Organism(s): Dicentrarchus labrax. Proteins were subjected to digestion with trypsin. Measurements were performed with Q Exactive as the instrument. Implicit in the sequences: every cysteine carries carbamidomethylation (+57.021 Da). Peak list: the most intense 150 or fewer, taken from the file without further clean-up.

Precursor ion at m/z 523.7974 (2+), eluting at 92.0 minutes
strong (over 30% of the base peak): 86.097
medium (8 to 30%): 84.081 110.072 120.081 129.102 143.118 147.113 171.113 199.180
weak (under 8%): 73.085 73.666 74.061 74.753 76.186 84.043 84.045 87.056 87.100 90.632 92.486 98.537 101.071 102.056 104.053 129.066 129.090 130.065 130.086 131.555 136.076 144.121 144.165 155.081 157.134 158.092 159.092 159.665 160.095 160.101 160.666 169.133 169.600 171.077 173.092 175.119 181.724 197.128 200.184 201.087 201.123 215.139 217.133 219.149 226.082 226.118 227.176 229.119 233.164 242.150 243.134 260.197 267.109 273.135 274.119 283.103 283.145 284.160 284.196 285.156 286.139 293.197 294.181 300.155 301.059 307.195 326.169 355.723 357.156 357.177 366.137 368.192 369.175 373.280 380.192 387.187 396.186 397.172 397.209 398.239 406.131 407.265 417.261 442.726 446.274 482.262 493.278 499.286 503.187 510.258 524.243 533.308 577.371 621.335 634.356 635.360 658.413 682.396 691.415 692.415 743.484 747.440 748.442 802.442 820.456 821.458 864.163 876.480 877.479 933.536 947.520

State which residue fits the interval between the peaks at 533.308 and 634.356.
With a residue mass of 101.048, threonine (T) matches the gap of 101.048.

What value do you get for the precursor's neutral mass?
The expression (m/z − 1.00728) × 2 evaluates to 1045.580 Da.

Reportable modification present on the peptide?
No reportable modification.

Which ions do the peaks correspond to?
* 147.113 = y1 +K
* 260.197 = y2 +L
* 446.274 = y3 +W
* 533.308 = y4 +S
* 634.356 = y5 +T
* 747.440 = y6 +I
* 876.480 = y7 +E
* 947.520 = y8 +A
* 171.113 = b2 +VA
* 300.155 = b3 +E
* 129.102 = y1-H2O
* 130.086 = y1-NH3
* 143.118 = a2
* 173.092 = int AE-CO
* 197.128 = int IT-H2O
* 201.087 = int AE
* 215.139 = int IT
* 243.134 = int EI
* 274.119 = int SW
* 74.061 = imm T
* 84.045 = imm E-H2O
* 84.081 = imm K-NH3
* 86.097 = imm L/I
* 102.056 = imm E
* 159.092 = imm W
* 87.100 = imm L/I isotope
* 144.121 = a2 isotope
* 635.360 = y5 isotope
* 748.442 = y6 isotope
* 877.479 = y7 isotope

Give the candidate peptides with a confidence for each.
- VAEITSWLK | 0.99

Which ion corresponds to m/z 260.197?
For m/z 260.197, the assignment is y2: the last 2 residues (LK), charge 1+.

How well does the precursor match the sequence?
By calculation the m/z is 523.7977, which means an error of -0.5 ppm.

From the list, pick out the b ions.
b2 and b3.

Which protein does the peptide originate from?
5'-3' exoribonuclease 1 (xrn1, A0A8P4K9E8), residues 1023 to 1031.